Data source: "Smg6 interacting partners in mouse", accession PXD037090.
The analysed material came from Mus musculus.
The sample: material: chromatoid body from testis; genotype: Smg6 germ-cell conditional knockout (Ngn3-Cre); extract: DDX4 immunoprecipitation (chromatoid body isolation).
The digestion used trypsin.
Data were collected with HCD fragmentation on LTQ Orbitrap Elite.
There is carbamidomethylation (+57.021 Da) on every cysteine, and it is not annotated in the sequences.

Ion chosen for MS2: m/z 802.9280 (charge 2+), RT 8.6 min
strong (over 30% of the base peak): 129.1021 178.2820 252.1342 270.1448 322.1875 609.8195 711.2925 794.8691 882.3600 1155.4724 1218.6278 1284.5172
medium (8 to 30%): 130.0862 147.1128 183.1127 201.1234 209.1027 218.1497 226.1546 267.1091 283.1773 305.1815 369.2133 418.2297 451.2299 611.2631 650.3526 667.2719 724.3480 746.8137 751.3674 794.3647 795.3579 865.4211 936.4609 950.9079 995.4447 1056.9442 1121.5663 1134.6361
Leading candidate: VTSVPGKATDTATAGTK (probable)
Molecular formula: C67H117N19O26; Theoretical neutral mass: 1603.8417 Da; Mass error: -0.2 ppm; Bonds covered: 7 of 16; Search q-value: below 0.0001; Source protein: Zinc finger CCCH domain-containing protein 18 (Zc3h18, Q0P678); Residues: 897-913
Fragment annotation:
* 129.1021 = y1-H2O
* 130.0862 = y1-NH3
* 147.1128 = y1
* 183.1127 = b2-H2O
* 201.1234 = b2
* 270.1448 = b3-H2O
* 283.1773 = int(PGK)
* 305.1815 = y3
* 369.2133 = b4-H2O
* 609.8195 = y13^2+
* 650.3526 = y14-H2O^2+
* 865.4211 = y9
* 936.4609 = y10
* 1121.5663 = y12
* 1218.6278 = y13